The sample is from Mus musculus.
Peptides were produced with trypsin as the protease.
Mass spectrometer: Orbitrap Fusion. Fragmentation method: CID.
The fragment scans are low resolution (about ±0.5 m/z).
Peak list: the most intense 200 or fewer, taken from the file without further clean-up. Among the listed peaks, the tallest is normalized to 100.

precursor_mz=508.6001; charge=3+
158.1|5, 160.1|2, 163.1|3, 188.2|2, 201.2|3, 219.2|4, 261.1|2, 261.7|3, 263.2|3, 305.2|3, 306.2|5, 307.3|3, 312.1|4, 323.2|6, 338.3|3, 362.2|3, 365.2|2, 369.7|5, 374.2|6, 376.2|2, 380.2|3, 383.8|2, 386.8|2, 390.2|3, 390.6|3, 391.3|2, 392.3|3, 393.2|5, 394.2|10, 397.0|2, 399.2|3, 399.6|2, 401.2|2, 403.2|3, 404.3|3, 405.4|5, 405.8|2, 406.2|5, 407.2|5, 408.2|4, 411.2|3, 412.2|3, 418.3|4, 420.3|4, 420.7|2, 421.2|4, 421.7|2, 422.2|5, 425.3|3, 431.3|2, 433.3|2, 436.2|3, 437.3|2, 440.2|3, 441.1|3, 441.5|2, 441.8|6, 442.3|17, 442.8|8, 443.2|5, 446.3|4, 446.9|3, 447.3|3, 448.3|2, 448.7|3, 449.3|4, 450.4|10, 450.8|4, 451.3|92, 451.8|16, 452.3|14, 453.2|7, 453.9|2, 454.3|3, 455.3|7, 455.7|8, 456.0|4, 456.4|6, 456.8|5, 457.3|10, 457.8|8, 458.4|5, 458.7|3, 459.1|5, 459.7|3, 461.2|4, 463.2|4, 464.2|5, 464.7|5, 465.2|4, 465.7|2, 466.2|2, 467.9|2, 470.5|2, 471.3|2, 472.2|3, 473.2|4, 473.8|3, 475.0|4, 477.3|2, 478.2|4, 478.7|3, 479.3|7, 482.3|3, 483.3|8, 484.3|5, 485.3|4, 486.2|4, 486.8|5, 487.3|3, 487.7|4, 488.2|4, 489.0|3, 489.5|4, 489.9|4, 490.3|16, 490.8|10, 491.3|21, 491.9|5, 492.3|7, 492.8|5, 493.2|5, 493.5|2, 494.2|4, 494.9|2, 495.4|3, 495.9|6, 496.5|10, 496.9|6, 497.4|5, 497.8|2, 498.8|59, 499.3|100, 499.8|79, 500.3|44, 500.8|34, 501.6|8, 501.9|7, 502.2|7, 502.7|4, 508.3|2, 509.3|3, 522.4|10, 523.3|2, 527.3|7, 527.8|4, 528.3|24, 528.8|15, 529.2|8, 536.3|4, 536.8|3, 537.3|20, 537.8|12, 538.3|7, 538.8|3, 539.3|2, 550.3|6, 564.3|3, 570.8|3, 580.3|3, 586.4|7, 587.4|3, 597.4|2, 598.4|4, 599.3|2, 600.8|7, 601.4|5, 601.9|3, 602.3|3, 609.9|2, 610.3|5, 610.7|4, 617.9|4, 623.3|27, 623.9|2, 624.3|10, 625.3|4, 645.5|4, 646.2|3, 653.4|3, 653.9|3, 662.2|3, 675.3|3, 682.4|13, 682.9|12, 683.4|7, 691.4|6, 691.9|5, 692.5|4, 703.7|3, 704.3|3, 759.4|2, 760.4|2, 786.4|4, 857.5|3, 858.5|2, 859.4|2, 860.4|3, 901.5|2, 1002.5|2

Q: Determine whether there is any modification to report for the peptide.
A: Yes, an iTRAQ 8-plex tag on K11.

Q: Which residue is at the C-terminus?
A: K, that is, lysine.

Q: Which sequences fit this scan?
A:
1. AAYFGIYDTAK[iTRAQ8plex] - high, 90%

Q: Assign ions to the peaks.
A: 522.4: y2, 306.2: b3, 786.4: b7, 394.2: b7++, 537.3: b10++, 498.8: y6-H2O++, 682.4: y9-H2O++, 442.3: b8-H2O++ or y5-H2O++, 623.3: b6 or y3, 523.3: y2 M+1

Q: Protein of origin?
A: ADP/ATP translocase 2 (Slc25a5, P51881), residues 189 to 199.

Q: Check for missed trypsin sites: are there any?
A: None present.